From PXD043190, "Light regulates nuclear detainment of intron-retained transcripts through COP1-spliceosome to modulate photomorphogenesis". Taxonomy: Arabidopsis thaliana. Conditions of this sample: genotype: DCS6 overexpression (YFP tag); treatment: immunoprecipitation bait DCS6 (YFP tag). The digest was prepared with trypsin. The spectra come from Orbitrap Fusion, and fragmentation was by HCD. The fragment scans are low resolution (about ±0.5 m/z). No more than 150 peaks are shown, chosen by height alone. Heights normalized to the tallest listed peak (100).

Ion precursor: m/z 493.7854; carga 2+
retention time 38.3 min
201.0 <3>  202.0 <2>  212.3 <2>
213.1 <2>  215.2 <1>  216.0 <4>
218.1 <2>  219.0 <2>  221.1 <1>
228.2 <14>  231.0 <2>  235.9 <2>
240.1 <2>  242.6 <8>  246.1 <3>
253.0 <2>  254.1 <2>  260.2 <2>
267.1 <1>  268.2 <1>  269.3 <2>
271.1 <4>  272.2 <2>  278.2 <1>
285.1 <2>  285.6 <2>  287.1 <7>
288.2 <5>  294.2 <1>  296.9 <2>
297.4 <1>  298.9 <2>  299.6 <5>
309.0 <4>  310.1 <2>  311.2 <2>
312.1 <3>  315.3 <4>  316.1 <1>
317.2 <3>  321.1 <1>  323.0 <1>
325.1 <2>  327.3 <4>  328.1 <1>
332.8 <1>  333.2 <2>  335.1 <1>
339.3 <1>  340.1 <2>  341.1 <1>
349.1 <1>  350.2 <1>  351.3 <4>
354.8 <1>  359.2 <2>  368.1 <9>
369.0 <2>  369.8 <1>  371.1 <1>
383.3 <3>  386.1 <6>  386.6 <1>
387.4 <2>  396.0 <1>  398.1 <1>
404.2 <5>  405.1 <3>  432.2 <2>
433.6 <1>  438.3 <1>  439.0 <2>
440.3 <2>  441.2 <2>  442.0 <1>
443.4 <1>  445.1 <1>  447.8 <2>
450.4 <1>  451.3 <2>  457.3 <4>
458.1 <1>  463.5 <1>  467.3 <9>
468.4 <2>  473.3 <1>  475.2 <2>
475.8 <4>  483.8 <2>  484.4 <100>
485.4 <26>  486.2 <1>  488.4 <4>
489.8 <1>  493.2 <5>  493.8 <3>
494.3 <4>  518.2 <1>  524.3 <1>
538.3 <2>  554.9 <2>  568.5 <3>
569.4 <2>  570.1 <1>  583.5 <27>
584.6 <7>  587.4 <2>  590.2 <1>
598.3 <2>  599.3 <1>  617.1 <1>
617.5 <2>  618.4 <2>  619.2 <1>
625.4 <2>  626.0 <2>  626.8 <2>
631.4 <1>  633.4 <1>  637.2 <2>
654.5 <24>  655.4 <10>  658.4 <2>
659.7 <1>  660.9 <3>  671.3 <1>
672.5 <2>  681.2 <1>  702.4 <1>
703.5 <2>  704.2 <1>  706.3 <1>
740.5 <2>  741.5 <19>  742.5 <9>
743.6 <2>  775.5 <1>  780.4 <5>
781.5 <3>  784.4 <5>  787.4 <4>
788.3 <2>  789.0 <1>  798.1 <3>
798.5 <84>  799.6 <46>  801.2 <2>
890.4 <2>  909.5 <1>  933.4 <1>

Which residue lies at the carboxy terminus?
Arginine, written R.

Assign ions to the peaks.
484.4 y4, 798.5 y8, 799.6 y8 isotope, 583.5 y5, 485.4 y4 isotope, 654.5 y6, 741.5 y7, 228.2 b3-H2O, 655.4 y6 isotope, 742.5 y7 isotope, 467.3 y4-NH3, 584.6 y5 isotope, 288.2 y2, 404.2 b5, 315.3 b4-H2O, 246.1 b3, 333.2 b4, 468.4 y4-NH3 isotope

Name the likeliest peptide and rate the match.
STGSAVPVLR (prob. 99%)